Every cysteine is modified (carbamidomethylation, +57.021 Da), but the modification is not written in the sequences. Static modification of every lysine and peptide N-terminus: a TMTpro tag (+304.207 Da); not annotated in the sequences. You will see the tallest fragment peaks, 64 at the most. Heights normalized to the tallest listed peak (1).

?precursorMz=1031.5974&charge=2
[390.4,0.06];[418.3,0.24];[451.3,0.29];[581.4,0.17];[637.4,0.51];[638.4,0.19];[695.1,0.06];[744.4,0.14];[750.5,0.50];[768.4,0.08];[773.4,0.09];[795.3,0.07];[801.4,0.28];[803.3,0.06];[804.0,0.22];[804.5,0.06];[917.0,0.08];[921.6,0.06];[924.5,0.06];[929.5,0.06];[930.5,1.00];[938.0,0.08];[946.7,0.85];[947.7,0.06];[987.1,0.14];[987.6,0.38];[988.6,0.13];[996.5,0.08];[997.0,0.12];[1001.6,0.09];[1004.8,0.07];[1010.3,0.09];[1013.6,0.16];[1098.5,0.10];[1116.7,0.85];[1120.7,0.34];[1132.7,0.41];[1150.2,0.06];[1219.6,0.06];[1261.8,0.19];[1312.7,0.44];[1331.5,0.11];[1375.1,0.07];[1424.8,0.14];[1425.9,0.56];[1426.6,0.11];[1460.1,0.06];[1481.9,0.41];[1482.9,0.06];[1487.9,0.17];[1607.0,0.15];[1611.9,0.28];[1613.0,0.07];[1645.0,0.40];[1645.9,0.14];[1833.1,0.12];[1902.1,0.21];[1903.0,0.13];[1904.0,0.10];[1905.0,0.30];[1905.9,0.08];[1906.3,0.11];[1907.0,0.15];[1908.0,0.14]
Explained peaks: a1 390.4, b1 418.3, y1 451.3, b2 581.4, y2 637.4, b3 638.4, y3 750.5, a4 773.4, b4 801.4, y5-NH3 929.5, b5 930.5, y5 946.7, y5+i 947.7, a6 1001.6, b7-H2O 1098.5, b7 1116.7, y7 1132.7, y8 1261.8, b9 1312.7, y9 1424.8, b10 1425.9, y10 1481.9, y10+i 1482.9, b11 1611.9, b11+i 1613.0, y11 1645.0, y11+i 1645.9
Rank 1: LYGYEVSPVLWK
Confidence: almost certain, 99%
Modifications: only the fixed ones | Monoisotopic mass: 2061.1796 Da | Precursor mass error: +0.3 ppm | Bond coverage: 9 of 11 | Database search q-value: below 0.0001 | Source protein: DNA topoisomerase 1 (topA, A0ABY3WE57) | Position in protein: 166-177 | Precursor neutral mass: 2061.180 Da | Order not shown by the fragments: V6-S7, P8-V9

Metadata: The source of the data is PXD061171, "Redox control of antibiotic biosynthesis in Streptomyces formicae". The sample is from Streptomyces formicae. Protease: trypsin. The spectra come from Orbitrap Eclipse, and fragmentation was by CID. Expect fragment mass errors of up to 0.5 m/z.